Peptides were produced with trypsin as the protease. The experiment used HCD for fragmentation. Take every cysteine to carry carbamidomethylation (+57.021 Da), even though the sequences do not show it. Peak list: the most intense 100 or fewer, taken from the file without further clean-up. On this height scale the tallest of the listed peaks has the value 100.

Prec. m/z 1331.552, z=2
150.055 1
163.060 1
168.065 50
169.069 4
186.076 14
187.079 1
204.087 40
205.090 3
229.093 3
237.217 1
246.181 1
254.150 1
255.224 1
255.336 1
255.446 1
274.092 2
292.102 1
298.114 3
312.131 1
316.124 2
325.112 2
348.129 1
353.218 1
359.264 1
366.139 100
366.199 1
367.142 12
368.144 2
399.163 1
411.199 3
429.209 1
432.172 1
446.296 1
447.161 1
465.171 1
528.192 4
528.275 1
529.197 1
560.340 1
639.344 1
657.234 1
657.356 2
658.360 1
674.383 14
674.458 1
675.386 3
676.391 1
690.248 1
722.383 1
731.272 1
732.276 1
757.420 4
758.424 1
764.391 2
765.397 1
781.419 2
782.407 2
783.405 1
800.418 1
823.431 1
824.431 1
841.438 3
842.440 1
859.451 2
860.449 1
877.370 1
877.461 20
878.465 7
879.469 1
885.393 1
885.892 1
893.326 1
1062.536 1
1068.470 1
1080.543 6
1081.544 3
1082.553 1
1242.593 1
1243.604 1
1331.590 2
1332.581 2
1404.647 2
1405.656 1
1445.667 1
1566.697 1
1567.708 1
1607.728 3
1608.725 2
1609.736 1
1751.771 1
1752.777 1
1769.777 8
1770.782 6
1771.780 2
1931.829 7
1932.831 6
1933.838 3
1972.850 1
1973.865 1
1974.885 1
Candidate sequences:
  GGNLSVK carrying about 1988 Da of N-glycan of unsettled composition, probability 90%
Observed mass: 2661.089 Da
Explained peaks: 246.181 = y_2, 446.296 = y_4, 229.093 = b_3, 429.209 = b_5, 528.275 = b_6, 411.199 = b_5-H2O, 168.065 = ox HexNAc-2H2O, 186.076 = ox HexNAc-H2O, 204.087 = ox HexNAc, 366.139 = ox HexHexNAc, 528.192 = ox Hex2HexNAc, 674.383 = Y0, 877.461 = Y1, 1080.543 = Y2, 1242.593 = Y3, 1404.647 = Y4, 169.069 = ox HexNAc-2H2O 13C, 187.079 = ox HexNAc-H2O 13C, 205.090 = ox HexNAc 13C, 367.142 = ox HexHexNAc 13C, 368.144 = ox HexHexNAc 13C2, 529.197 = ox Hex2HexNAc 13C, 675.386 = Y0 13C, 676.391 = Y0 13C2, 878.465 = Y1 13C, 879.469 = Y1 13C2, 1081.544 = Y2 13C, 1082.553 = Y2 13C2, 1243.604 = Y3 13C, 1405.656 = Y4 13C